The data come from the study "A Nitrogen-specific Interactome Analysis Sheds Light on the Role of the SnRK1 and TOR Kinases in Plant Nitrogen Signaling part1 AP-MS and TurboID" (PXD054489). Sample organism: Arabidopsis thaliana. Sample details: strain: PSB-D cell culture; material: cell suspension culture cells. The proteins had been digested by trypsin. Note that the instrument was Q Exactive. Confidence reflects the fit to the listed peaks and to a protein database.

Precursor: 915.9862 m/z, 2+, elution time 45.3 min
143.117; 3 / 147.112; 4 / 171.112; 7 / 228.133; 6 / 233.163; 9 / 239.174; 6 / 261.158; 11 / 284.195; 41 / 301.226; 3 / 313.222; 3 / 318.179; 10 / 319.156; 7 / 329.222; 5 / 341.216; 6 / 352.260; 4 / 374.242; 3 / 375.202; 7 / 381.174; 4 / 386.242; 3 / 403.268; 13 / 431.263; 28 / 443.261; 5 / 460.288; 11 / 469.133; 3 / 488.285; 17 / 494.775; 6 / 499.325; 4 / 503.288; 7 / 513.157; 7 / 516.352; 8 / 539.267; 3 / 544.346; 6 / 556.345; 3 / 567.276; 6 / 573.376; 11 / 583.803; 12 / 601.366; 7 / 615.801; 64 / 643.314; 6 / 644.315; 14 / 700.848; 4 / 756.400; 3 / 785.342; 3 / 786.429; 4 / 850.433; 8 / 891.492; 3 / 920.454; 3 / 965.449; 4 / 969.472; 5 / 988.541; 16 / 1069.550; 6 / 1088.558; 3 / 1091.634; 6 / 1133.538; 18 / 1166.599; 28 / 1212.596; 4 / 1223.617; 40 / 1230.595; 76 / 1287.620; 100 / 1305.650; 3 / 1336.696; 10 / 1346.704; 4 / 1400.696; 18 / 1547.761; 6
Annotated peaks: y13 1287.620; y12 1230.595; y12^2 615.801; b3 284.195; y13-CH4SO 1223.617; b4 431.263; y12-CH4SO 1166.599; y11 1133.538; y14 1400.696; y13^2 644.315; a4 403.268; y12-CH4SO^2 583.803; int IF 261.158; a6 573.376; y14-CH4SO 1336.696; int FLG 318.179; int IF-CO 233.163; a5 516.352; y8 850.433; b6 601.366; b2 171.112; y3 319.156; y5 503.288; y11-CH4SO 1069.550; b5 544.346; y15 1547.761; y11^2 567.276; int PPAD 381.174; y12-H2O 1212.596; y8-CH4SO 786.429; y1 147.112; y9 965.449; y14^2 700.848; int IIF 374.242; a2 143.117
Rank 1: GIIFLGPPADSM(+15.99)IALGDK
Confidence: 0.99
Modified residues: oxidation on M12
Elemental formula: C83H135N19O25S
Calculated monoisotopic mass: 1829.9597 Da
Error: -1.0 ppm
Intensity explained: 80%
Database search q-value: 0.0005
Observed mass: 1829.958 Da
Order not fixed by the main ion series: G1-I2, P8-A9, S11-I13, A14-L15, G16-D17